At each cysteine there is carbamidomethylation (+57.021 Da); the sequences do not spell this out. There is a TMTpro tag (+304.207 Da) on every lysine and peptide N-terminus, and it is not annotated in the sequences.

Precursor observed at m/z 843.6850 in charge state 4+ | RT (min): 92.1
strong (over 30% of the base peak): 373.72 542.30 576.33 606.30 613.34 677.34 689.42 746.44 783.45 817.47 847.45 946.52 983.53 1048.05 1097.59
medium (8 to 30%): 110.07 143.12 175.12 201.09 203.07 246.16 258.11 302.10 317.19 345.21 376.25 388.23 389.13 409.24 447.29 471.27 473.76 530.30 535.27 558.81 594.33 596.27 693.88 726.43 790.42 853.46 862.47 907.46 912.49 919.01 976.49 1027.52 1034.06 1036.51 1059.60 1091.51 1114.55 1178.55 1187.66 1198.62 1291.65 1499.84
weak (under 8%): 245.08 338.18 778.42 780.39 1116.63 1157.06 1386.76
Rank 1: AAELGAELGAQAISHLEEVSDEGIAAM(+15.99)AAAR, confident
Calculated mass: 3370.6999 Da | Bonds covered: 27 of 30 | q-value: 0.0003 | From protein: Probable imidazolonepropionase (Amdhd1, Q9DBA8) | Residues: 269-299 | Species: Mus musculus
Ion assignments: 175.12 y1 | 246.16 y2 | 317.19 y3 | 388.23 y4 | 535.27 y5 | 606.30 y6 | 677.34 y7 | 790.42 y8 | 847.45 y9 | 976.49 y10 | 1091.51 y11 | 1178.55 y12 | 1157.06 y23(2+) | 376.25 b1 | 447.29 b2 | 576.33 b3 | 689.42 b4 | 746.44 b5 | 817.47 b6 | 946.52 b7 | 1059.60 b8 | 1187.66 b10 | 1386.76 b12 | 1499.84 b13 | 862.47 b15(2+) | 919.01 b16(2+) | 983.53 b17(2+) | 1048.05 b18(2+) | 1097.59 b19(2+) | 1198.62 b21(2+) | 1291.65 b23(2+) | 471.27 y5-CH4SO | 542.30 y6-CH4SO | 613.34 y7-CH4SO | 726.43 y8-CH4SO | 783.45 y9-CH4SO | 912.49 y10-CH4SO | 1027.52 y11-CH4SO | 1114.55 y12-CH4SO | 853.46 b15-H2O(2+) | 201.09 int AE | 203.07 int SD | 245.08 int DE | 258.11 int GAE | 302.10 int DEG | 338.18 int ISH | 389.13 int SDEG | 110.07 immonium H

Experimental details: The study's record names Acyrthosiphon pisum and Mus musculus. Experimental condition: material: tissue membrane protein fraction (pooled TMT mix of six tissues); tmt channels: kidney, heart, brain, liver, brown adipose tissue, white adipose tissue (2 replicates each), tissue mixture; extract: SDC-ACE enriched de-palmitoylated peptides; method: TMTpro labelling, high pH RP fractionation, Orbitrap Exploris 480, HCD; fraction: high pH fraction 05. Digested with trypsin. Fragmented by HCD.